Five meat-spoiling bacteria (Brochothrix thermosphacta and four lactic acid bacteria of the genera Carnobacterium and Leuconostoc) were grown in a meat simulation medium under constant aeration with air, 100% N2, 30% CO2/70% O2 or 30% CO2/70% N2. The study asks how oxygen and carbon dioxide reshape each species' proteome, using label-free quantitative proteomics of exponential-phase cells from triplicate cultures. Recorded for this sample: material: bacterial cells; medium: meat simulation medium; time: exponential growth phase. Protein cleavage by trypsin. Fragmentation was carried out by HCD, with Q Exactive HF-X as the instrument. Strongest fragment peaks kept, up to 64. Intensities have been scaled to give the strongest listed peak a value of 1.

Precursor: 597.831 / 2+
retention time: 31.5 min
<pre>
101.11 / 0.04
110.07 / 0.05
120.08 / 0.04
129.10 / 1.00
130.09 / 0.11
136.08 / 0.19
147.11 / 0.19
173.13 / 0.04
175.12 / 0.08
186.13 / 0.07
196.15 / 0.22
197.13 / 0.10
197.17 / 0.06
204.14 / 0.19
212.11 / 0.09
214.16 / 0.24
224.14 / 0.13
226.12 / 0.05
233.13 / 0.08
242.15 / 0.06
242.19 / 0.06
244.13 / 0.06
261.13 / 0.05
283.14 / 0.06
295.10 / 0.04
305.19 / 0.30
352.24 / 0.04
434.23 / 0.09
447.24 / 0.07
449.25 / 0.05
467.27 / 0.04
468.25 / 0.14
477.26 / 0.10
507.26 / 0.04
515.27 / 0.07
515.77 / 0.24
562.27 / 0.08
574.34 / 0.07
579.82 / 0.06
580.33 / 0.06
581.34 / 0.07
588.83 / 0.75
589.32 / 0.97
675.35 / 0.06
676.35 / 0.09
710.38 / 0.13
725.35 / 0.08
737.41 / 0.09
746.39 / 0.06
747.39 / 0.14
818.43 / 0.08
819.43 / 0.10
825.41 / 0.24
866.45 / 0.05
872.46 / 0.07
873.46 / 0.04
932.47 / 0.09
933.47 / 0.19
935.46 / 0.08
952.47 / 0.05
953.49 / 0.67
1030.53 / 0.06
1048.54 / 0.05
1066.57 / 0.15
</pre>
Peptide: QIKDIYETGK
Match confidence: near certain, 99%
Not ruled out: n/a
Modified residues: none | Elemental formula: C53H87N13O18 | Theoretical neutral mass: 1193.6292 Da | Matched intensity: 62% | Bonds covered: 7 of 9 | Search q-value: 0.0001
Fragment ions:
101.11,imm. K
129.10,y1-H2O+
130.09,y1-NH3+
136.08,imm. Y
147.11,y1+
186.13,y2-H2O+
204.14,y2+
214.16,a2+
224.14,b2-H2O+
242.15,b2+
242.19,internal-IK
244.13,internal-KD
305.19,y3+
352.24,b3-H2O+
434.23,y4+
467.27,b4-H2O+
468.25,b4-NH3+
477.26,y8++
515.77,b9-H2O++
581.34,b5-NH3+
588.83,prec-H2O++
589.32,prec-NH3++
710.38,y6+
825.41,y7+
872.46,b7-H2O+
873.46,b7-NH3+
1030.53,b9-H2O+
1048.54,b9+
Looks chimeric with: YPNAAIDSQGR, charge 2, m/z 596.30; its peaks: y1+ 175.12, b2+ 261.13, y4+ 447.24, y5+ 562.27, y6+ 675.35, y7+ 746.39